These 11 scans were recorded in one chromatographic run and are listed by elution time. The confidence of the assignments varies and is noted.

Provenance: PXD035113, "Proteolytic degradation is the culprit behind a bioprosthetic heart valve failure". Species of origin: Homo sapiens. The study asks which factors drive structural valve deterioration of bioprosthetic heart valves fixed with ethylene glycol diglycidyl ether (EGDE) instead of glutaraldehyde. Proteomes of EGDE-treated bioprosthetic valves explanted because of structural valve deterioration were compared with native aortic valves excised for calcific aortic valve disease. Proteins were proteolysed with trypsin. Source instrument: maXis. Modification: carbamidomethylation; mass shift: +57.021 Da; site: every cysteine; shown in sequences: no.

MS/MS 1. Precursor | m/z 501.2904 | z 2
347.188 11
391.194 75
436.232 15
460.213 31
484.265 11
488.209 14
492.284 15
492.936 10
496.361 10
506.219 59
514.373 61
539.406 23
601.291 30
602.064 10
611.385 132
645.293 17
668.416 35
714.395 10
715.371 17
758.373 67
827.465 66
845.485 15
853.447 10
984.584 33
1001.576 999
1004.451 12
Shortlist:
- LLLRDTDR 0.90
Formula: C42H76N14O14; Theoretical neutral mass: 1000.5665 Da; Species: Homo sapiens; Order taken from the database: L1-R4, T6-D7
Annotated peaks: y3 = 391.194, y7-NH3^2 = 436.232, y4-H2O = 488.209, parent-H2O^2 = 492.284, b4 = 496.361, y4 = 506.219, b5 = 611.385, y5-NH3 = 645.293, y6-NH3 = 758.373, b7 = 827.465, parent = 1001.576

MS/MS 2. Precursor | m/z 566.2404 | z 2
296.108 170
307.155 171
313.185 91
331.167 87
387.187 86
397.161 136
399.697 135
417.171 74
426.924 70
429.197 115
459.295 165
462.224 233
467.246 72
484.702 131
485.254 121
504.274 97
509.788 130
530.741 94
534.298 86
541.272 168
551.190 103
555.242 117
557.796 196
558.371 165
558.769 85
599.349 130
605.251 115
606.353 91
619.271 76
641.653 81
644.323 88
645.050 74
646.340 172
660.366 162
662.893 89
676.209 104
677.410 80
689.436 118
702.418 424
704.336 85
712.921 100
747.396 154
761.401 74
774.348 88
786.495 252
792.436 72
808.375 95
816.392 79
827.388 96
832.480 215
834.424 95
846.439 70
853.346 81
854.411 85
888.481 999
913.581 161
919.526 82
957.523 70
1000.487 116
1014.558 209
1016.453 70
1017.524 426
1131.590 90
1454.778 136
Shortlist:
- YCNLM[Oxidation]MQR 0.50
- YCNLMM[Oxidation]QR 0.40
Species: Homo sapiens
Annotated peaks for the leading candidate: a2 = 296.108, y7^2 = 484.702, y6 = 808.375
Looks chimeric with: IEGEGSVLQAK, charge 2, m/z 565.81; its peaks: b4 = 429.197, y4 = 459.295, y7 = 702.418, y9 = 888.481, y10 = 1017.524

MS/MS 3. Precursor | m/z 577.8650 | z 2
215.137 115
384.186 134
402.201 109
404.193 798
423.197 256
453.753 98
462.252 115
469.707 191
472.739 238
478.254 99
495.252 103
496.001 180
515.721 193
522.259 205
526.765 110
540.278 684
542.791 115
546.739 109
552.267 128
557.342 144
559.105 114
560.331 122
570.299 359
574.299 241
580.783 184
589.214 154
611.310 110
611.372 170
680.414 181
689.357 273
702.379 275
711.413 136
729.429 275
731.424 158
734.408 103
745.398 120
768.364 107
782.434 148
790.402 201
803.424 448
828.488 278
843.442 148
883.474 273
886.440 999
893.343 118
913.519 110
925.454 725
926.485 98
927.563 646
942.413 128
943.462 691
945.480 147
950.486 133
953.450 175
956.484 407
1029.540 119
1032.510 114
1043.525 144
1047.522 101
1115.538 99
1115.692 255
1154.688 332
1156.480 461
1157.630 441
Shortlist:
- VKVVTAPATIR 0.90
Formula: C52H95N15O14; Theoretical neutral mass: 1153.7183 Da; Species: Homo sapiens; Order taken from the database: V1-K2, T5-A6, P7-R11
Annotated peaks: y5 = 557.342, y7-H2O = 711.413, y7 = 729.429, y8 = 828.488, y9 = 927.563

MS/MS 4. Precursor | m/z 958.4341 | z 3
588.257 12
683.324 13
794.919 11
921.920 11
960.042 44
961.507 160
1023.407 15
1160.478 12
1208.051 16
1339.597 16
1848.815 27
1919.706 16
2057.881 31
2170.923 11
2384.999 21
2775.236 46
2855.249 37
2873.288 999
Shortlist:
- VPFDAATLHTSTAMAAQHGMDDDGTGQK 0.60
- something else 0.40
Annotated peaks: y6-NH3 = 588.257, y10 = 1023.407, y11 = 1160.478, y24^2 = 1208.051, parent = 2873.288

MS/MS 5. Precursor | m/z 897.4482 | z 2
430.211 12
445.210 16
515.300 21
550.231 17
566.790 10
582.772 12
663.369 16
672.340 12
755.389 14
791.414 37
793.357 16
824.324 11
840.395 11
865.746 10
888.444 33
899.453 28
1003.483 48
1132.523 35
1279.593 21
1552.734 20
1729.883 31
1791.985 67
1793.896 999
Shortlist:
- LKSWFEPLVEDM[Oxidation]QR 0.90
Formula: C81H124N20O24S; Theoretical neutral mass: 1792.8818 Da; Species: Homo sapiens; Order taken from the database: L1-K2, S3-W4, V9-R14
Annotated peaks: y7-NH3^2 = 445.210, b4 = 515.300, b6 = 791.414, y6 = 793.357, b7 = 888.444, y8 = 1003.483, y9 = 1132.523, y10 = 1279.593, y12 = 1552.734, parent = 1793.896

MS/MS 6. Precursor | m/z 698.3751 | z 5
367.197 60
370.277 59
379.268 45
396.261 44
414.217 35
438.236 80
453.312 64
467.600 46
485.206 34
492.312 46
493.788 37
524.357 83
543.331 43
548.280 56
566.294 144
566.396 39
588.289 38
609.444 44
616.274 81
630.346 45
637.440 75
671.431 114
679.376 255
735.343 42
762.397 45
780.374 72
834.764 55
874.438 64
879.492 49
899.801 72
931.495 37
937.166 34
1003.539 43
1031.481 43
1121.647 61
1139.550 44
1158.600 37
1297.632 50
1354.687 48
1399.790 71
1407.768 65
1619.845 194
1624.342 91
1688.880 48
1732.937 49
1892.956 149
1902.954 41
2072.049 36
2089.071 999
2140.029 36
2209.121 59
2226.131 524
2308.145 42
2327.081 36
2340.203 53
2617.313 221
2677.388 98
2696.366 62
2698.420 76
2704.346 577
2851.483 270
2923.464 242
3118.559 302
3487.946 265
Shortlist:
- LKKPVAFSDYIHPVCLPDRETAASLLQAGYK 0.99
Formula: C159H251N41O45S; Theoretical neutral mass: 3486.8333 Da; Species: Homo sapiens; Order taken from the database: L1-K3, P4-V5, Y10-I11, P13-V14, P17-D18, R19-A23, G29-K31
Annotated peaks: y3 = 367.197, b3 = 370.277, int KPVA = 396.261, int YIH = 414.217, y4 = 438.236, b9^2 = 493.788, y5 = 566.294, b5 = 566.396, a6 = 609.444, b6 = 637.440, y6 = 679.376, y22^3 = 834.764, y8 = 879.492, b25^3 = 937.166, b12 = 1399.790, y13 = 1407.768, y15 = 1619.845, y16 = 1732.937, y17 = 1892.956, y19-NH3 = 2072.049, y19 = 2089.071, y20-NH3 = 2209.121, y20 = 2226.131, y23 = 2617.313, b24 = 2696.366, y24 = 2704.346, y28 = 3118.559

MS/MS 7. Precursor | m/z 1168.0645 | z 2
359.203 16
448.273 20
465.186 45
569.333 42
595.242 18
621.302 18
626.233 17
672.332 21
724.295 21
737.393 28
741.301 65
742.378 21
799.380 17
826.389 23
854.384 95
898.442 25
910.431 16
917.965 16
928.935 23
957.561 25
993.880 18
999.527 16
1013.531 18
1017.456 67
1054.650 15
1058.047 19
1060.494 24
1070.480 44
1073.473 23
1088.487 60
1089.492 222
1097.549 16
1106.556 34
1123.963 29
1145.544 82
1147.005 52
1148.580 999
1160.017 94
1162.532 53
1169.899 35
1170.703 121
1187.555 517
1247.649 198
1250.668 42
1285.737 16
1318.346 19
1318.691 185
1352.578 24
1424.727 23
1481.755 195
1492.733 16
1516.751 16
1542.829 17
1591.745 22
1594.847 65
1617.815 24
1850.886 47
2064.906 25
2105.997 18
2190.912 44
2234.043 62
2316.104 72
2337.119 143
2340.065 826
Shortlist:
- AFCSFQIYAVPWQGTMTLSK 0.90
Formula: C108H159N25O29S2; Theoretical neutral mass: 2334.1177 Da; Species: Homo sapiens; Order taken from the database: A1-Q6, P11-Q13, G14-M16, T17-K20
Annotated peaks: y4 = 448.273, b5-H2O = 595.242, y7 = 737.393, b6 = 741.301, a7 = 826.389, b7 = 854.384, b8 = 1017.456, a9 = 1060.494, b9-H2O = 1070.480, b9 = 1088.487, y10 = 1148.580, b10 = 1187.555, y11 = 1247.649, y12 = 1318.691, y13 = 1481.755, y14 = 1594.847

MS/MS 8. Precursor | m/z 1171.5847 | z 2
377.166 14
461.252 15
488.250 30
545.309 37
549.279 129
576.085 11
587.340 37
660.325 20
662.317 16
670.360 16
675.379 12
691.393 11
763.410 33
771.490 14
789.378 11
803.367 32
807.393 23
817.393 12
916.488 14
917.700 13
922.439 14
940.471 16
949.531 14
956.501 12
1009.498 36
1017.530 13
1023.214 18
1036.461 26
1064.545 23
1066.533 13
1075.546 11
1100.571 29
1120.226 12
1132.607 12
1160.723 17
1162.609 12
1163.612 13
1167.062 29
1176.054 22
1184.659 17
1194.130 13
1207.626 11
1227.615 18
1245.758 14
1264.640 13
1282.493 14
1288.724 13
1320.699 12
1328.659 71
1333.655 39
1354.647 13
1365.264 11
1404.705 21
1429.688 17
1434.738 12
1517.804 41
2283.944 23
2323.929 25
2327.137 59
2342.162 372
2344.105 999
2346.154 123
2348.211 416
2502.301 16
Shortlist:
- M[Oxidation]LTATQYIAPLMANFDPSVSR 0.90
Formula: C103H164N26O32S2; Theoretical neutral mass: 2341.1446 Da; Species: Homo sapiens; Order taken from the database: M1-Q6, P10-N14, P17-R21
Annotated peaks: y5 = 545.309, y6 = 660.325, b6 = 662.317, y7-H2O = 789.378, y7 = 807.393, b9 = 1009.498, y12 = 1333.655, y13 = 1404.705, y14 = 1517.804, parent = 2342.162

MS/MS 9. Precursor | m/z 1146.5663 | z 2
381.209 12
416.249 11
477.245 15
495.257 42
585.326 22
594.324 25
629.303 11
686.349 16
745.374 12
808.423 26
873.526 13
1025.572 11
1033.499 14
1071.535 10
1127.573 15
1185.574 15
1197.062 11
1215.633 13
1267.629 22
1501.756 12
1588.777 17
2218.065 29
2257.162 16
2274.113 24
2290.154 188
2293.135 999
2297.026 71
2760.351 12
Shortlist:
- INEFSISSFCTVVDVVNFSK 0.90
Formula: C103H158N24O33S; Theoretical neutral mass: 2291.1144 Da; Species: Homo sapiens; Order taken from the database: I1-I6, S8-F9, C10-V13, D14-V15, F18-K20
Annotated peaks: y3 = 381.209, y4-H2O = 477.245, y4 = 495.257, y5 = 594.324, b6-H2O = 686.349, y7 = 808.423, y11 = 1267.629, y13 = 1501.756, y14 = 1588.777

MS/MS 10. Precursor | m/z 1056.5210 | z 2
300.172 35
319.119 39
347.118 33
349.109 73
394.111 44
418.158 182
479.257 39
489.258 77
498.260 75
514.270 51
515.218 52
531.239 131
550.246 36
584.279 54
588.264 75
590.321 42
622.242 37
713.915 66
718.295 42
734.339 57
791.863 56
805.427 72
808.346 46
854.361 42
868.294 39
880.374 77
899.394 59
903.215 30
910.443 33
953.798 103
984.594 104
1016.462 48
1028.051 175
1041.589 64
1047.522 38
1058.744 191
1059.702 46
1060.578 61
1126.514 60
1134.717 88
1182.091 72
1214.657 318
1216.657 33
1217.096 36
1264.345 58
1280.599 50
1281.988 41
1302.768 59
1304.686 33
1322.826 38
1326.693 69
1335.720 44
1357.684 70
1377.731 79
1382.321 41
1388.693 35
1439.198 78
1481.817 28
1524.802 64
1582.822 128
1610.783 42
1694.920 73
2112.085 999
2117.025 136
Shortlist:
- CWALGFYPAEITLTWQR 0.90
Formula: C100H142N24O25S; Theoretical neutral mass: 2111.0299 Da; Order taken from the database: C1-W2, P8-T14, W15-R17
Annotated peaks: a2 = 319.119, b2 = 347.118, b3 = 418.158, y3 = 489.258, b4 = 531.239, b5 = 588.264, b7-H2O = 880.374, parent-H2O^2 = 1047.522, y10 = 1214.657, y11 = 1377.731, y12 = 1524.802, y14 = 1694.920

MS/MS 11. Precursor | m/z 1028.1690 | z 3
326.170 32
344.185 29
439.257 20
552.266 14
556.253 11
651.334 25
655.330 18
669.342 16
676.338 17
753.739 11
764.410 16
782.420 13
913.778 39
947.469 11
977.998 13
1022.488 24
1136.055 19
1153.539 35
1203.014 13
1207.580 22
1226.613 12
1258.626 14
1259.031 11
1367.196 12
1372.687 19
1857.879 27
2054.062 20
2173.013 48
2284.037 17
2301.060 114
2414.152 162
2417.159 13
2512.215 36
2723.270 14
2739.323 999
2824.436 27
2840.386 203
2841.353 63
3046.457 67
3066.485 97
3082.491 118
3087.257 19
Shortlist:
- ELTPEVLQEWLDELEEMMLVVHM[Oxidation]PR 0.75
- ELTPEVLQEWLDELEEMM[Oxidation]LVVHMPR 0.05
- ELTPEVLQEWLDELEEM[Oxidation]MLVVHMPR 0.05
Species: Homo sapiens
Annotated peaks for the leading candidate: b3-H2O = 326.170, b3 = 344.185, int PEVL = 439.257, b5-H2O = 552.266, b6-H2O = 651.334, y5 = 655.330, b6 = 669.342, b7-H2O = 764.410, b7 = 782.420, y22^3 = 913.778, y16^2 = 1022.488, y19^2 = 1207.580, y10 = 1258.626, y15 = 1857.879, y17 = 2173.013, y18-NH3 = 2284.037, y18 = 2301.060, y19 = 2414.152, y22 = 2739.323, y23 = 2840.386, parent = 3082.491